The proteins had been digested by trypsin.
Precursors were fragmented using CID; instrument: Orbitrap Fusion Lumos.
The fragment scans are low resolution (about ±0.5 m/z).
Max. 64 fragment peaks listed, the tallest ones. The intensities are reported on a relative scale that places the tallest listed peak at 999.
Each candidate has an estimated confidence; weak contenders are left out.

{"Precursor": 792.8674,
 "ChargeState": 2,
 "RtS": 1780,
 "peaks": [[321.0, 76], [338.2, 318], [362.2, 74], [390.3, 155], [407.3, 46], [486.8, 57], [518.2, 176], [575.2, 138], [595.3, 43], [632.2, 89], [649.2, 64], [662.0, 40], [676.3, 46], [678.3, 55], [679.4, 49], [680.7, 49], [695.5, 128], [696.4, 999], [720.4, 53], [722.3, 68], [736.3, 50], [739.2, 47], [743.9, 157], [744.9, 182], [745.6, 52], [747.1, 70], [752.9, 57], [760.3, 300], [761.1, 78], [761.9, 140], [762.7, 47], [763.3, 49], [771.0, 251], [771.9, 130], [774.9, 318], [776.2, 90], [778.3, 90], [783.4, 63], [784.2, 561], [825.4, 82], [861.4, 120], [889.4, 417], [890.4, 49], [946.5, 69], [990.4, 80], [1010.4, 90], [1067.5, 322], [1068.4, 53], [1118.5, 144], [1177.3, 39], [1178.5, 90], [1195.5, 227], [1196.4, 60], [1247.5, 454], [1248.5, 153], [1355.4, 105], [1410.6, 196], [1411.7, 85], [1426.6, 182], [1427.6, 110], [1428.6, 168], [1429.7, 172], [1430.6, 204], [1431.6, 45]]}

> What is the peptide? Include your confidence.
[+229.1629]-C[+57.0215]QGGQETQEYR [high]

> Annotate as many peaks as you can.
{"338.2": "y2", "362.2": "a1", "390.3": "b1", "518.2": "b2", "575.2": "b3", "595.3": "y4", "632.2": "b4", "678.3": "y5-H2O", "696.4": "y5", "760.3": "b5", "761.1": "b5 M+1", "784.2": "precursor-H2O²⁺", "825.4": "y6", "861.4": "a6", "889.4": "b6", "890.4": "b6 M+1", "990.4": "b7", "1010.4": "y8", "1067.5": "y9", "1068.4": "y9 M+1", "1118.5": "b8", "1178.5": "y10-NH3", "1195.5": "y10", "1196.4": "y10 M+1", "1247.5": "b9", "1248.5": "b9 M+1", "1410.6": "b10", "1411.7": "b10 M+1"}